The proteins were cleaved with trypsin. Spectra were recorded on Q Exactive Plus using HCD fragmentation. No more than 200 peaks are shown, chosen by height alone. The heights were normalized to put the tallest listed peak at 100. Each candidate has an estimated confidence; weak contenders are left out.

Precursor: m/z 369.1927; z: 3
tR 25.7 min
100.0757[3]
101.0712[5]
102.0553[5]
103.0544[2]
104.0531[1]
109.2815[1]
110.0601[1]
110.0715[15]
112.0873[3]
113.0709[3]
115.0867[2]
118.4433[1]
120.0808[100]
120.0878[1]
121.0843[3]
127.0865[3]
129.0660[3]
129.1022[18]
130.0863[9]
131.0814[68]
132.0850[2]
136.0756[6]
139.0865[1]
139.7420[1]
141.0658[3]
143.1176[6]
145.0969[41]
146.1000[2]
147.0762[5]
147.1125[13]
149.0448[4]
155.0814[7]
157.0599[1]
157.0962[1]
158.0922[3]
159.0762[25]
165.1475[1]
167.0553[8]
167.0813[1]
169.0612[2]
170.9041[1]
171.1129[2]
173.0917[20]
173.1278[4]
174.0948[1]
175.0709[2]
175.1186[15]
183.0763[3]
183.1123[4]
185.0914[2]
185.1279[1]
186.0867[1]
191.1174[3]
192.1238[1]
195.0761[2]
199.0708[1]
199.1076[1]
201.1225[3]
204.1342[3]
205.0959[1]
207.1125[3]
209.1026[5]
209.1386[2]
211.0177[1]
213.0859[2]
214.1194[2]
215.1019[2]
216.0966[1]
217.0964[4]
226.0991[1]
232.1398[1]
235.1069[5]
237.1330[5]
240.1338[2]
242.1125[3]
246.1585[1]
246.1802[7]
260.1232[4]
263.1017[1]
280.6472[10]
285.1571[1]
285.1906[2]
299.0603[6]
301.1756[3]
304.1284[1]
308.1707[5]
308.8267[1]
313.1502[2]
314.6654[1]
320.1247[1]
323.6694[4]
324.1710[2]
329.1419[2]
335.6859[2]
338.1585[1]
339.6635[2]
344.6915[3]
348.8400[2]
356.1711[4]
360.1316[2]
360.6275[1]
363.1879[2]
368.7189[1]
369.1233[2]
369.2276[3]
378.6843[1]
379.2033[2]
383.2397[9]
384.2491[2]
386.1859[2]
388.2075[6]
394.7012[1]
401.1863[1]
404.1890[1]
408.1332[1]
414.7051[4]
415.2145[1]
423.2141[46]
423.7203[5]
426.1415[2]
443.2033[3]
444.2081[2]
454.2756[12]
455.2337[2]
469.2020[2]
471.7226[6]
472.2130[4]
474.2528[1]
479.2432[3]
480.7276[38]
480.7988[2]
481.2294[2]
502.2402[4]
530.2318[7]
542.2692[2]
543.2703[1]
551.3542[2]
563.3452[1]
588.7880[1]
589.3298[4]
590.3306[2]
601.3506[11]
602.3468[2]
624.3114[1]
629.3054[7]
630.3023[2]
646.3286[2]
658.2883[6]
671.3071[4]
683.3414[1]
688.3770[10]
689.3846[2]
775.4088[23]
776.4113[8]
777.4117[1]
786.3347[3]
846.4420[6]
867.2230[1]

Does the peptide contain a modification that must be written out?
No modification to report.

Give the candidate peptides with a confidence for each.
#1 SATASSFAHVK [firm, 99%]

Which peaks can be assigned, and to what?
{"110.0715": "imm. H", "120.0808": "imm. F", "121.0843": "imm. F isotope", "129.1022": "y1-18", "130.0863": "y1-17", "131.0814": "a2", "132.0850": "a2 isotope", "141.0658": "b2-18", "145.0969": "internal-AT-28", "146.1000": "internal-AT-28 isotope", "147.0762": "internal-SS-28", "147.1125": "y1", "155.0814": "internal-AT-18", "157.0599": "internal-SS-18", "159.0762": "b2", "173.0917": "internal-AT", "174.0948": "internal-AT isotope", "175.0709": "internal-SS", "192.1238": "y3(2+)", "207.1125": "internal-SF-28", "209.1026": "internal-AH", "209.1386": "internal-HV-28", "217.0964": "internal-SF-18", "235.1069": "internal-SF", "237.1330": "internal-HV", "242.1125": "b3-18", "246.1802": "y2", "260.1232": "b3", "301.1756": "y5(2+)", "308.1707": "internal-AHV", "313.1502": "b4-18", "335.6859": "y6-18(2+)", "344.6915": "y6(2+)", "356.1711": "internal-FAH", "363.1879": "p-18(3+)", "379.2033": "y7-18(2+)", "383.2397": "y3", "388.2075": "y7(2+)", "415.2145": "y8-17(2+)", "443.2033": "internal-SFAH", "444.2081": "internal-SFAH isotope", "454.2756": "y4", "474.2528": "y9(2+)", "688.3770": "y6", "689.3846": "y6 isotope", "775.4088": "y7", "776.4113": "y7 isotope", "777.4117": "y7 2nd isotope", "846.4420": "y8"}

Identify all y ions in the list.
y1, y2, y3, y4, y5, y6, y7, y8 and y9.

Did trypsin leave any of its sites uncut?
Count: 0.

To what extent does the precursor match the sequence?
Theory gives m/z 369.1927; the error is then -0.1 ppm.